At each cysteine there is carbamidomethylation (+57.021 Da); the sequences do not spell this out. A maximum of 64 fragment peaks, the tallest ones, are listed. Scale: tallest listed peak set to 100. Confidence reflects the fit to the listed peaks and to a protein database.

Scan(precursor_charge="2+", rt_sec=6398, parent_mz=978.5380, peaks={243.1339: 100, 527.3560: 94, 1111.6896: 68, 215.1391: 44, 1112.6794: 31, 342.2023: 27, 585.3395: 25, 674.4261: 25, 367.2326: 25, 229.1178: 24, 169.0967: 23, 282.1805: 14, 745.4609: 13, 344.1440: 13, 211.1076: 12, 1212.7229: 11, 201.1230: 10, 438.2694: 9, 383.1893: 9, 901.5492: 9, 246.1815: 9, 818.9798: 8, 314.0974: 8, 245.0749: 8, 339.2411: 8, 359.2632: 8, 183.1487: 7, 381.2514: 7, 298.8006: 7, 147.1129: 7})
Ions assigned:
- y1, 147.11
- y2, 246.18
- y3, 359.26
- y5, 527.36
- y6, 674.43
- y7, 745.46
- y9, 901.55
- y11, 1111.69
- b2, 243.13
- b3, 342.20
- a2, 215.14
- int(PA), 169.10
- int(EV-CO), 201.12
- int(EV-H2O), 211.11
- int(EV), 229.12
- int(ED), 245.07
- int(PAI), 282.18
- int(VED), 344.14
- int(PLGV), 367.23
- int(PAIV), 381.25
- int(PLGVA), 438.27
- int(PLGVAF), 585.34
Candidates, best first:
#1 LEVEDSATPLGVAFPAIVK - almost certain, 99%
Molecular formula: C90H146N20O28 | Intensity explained: 87% | Cleavages seen: 10 of 18 | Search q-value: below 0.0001

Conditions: The analysed material came from Microbacterium sp. LEw-1055. Digest: trypsin. Note that the instrument was Q Exactive HF.